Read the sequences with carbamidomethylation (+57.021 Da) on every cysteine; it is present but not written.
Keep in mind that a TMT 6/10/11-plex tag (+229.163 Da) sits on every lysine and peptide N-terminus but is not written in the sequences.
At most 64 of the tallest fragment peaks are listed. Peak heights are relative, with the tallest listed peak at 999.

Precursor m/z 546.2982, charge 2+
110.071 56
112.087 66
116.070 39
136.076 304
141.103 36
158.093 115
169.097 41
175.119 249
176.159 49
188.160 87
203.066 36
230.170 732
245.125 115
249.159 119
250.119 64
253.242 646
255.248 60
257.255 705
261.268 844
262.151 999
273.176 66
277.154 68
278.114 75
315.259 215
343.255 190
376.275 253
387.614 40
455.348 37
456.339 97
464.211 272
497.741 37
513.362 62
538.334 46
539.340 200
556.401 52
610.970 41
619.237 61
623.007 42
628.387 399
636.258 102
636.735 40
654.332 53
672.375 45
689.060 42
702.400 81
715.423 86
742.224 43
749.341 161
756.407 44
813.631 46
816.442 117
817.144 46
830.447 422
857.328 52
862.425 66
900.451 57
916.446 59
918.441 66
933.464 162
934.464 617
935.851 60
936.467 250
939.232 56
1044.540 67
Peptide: LLGDSDSR 99%
Modifications: only the fixed ones
Chemical formula: C42[13C]4H79N12[15N]O17
Theoretical neutral mass: 1090.5821 Da
Intensity explained: 42%
Cleavages seen: 7 of 7
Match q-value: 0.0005
Taxon: Mytilus galloprovincialis
Matched peaks:
112.087 immonium R-NH3
158.093 y1-NH3
175.119 y1
230.170 cleaved tag
245.125 y2-NH3
262.151 y2
315.259 a1
343.255 b1
456.339 b2
464.211 y4
513.362 b3
619.237 y6-NH3
628.387 b4
636.258 y6
715.423 b5
749.341 y7
830.447 b6

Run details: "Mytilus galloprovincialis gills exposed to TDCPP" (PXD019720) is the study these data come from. The origin of the sample is Mytilus galloprovincialis. The peptides come from proteins digested with trypsin. Acquisition was done on LTQ Orbitrap Elite.